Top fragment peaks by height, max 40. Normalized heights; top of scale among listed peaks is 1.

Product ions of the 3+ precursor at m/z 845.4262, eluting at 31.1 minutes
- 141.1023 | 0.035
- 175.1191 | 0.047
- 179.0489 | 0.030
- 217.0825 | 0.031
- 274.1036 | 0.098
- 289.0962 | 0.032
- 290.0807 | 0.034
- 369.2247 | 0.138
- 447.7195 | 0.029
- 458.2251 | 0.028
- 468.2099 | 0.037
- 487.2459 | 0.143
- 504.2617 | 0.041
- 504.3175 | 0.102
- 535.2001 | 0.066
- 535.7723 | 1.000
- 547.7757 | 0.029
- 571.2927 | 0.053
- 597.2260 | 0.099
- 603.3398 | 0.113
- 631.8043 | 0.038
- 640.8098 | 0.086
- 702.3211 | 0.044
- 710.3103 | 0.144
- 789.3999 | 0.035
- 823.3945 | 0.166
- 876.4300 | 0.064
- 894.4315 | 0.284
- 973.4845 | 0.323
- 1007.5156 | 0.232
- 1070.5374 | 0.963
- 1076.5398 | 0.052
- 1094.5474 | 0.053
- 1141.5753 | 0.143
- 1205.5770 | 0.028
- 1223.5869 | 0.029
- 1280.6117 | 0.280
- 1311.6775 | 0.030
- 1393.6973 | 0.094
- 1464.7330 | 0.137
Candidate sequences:
1) DESHQILALSEGLAPPSGEPHPPR, probability 99%
PTMs: none
Calculated monoisotopic mass: 2533.2561 Da
Bonds covered: 16 of 23
Organism: Homo sapiens
Neutral mass: 2533.257 Da
Peak identities: 175.1191: y1, 217.0825: a2, 274.1036: SEG internal, 369.2247: y3, 447.7195: b8^2+, 468.2099: PPSGE internal, 487.2459: y9^2+, 504.2617: b9^2+, 535.7723: y10^2+, 547.7757: b10^2+, 571.2927: y11^2+, 597.2260: b5, 603.3398: y5, 631.8043: b12-H2O^2+, 640.8098: b12^2+, 710.3103: b6, 789.3999: y7, 823.3945: b7, 876.4300: y8, 894.4315: b8, 973.4845: y9, 1007.5156: b9, 1070.5374: y10, 1076.5398: b10-H2O, 1094.5474: b10, 1141.5753: y11, 1205.5770: b11-H2O, 1223.5869: b11, 1280.6117: b12, 1311.6775: y13, 1393.6973: b13, 1464.7330: b14

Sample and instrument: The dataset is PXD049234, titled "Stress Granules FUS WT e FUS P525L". Origin (species): Homo sapiens. Sample conditions: material: stress granule immunoprecipitate; genotype: FUS P525L; treatment: anti-GFP pull-down (GFP-G3BP1); stress: sodium arsenite 0.5 mM. Digestion protease: trypsin. Mass spectrometer Orbitrap Exploris 480, fragmentation HCD.